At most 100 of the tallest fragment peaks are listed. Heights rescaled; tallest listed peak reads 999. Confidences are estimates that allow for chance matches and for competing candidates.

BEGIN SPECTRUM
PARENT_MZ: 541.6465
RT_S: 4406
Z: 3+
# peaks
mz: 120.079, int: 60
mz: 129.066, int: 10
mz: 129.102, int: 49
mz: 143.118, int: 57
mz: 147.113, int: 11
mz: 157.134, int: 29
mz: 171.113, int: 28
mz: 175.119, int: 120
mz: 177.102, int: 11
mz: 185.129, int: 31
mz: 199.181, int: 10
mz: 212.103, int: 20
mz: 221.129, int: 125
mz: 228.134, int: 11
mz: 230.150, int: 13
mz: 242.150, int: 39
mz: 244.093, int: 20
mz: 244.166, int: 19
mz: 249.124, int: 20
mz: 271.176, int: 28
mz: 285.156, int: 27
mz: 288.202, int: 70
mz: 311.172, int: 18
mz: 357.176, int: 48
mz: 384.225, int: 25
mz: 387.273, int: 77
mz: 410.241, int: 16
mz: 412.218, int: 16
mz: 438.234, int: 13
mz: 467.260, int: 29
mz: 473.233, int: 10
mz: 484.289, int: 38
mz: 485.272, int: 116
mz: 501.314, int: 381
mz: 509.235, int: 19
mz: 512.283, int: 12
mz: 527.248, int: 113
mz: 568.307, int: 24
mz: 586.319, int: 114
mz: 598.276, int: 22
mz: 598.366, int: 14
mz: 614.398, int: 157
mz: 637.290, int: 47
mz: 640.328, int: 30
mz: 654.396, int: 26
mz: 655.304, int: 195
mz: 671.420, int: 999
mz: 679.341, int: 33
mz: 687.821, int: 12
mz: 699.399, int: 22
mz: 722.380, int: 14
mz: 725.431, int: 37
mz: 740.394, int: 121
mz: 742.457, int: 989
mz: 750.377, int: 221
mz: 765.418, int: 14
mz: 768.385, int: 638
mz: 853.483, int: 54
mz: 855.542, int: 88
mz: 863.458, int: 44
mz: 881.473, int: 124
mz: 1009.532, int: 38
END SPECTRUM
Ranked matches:
- (-17.03)-QATKDAGLIAGLNVLR (confident)
Modified residues: cyclisation to pyroglutamate on the N-terminus
Calculated monoisotopic mass: 1621.9152 Da
Precursor mass error: +1.5 ppm
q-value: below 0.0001
From protein: Heat shock protein 70 (SMACR_08900, A0A8S8ZGZ7)
Organism: Sordaria macrospora
Measured neutral mass: 1621.918 Da
Stretches of unproven order: Q1-K4, A6-G7
Fragment matches: internal-AG (129.066), internal-GL-CO (143.118), internal-IA-CO (157.134), internal-GL (171.113), y1 (175.119), internal-IA (185.129), internal-LN (228.134), internal-TK (230.150), internal-AGL (242.150), internal-DAG (244.093), y2-NH3 (271.176), internal-GLN (285.156), y2 (288.202), internal-DAGL (357.176), a4 (384.225), y3 (387.273), b4 (412.218), y4-NH3 (484.289), y4 (501.314), b5-H2O (509.235), b5 (527.248), y5 (614.398), b7-H2O (637.290), y6-NH3 (654.396), b7 (655.304), y6 (671.420), y7-NH3 (725.431), a8 (740.394), y7 (742.457), b8-H2O (750.377), b8 (768.385), a9 (853.483), y8 (855.542), b9-H2O (863.458), b9 (881.473), b11 (1009.532)

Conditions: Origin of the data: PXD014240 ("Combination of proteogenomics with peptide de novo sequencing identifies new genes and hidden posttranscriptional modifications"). This one is from Sordaria macrospora. Conditions of this sample: strain: R19027 (wild type); genotype: wild type; genome: PRJNA391581; material: mycelium; time: 7 days; medium: BMM liquid medium; method: trypsin digestion, pH 8. The protease used was trypsin.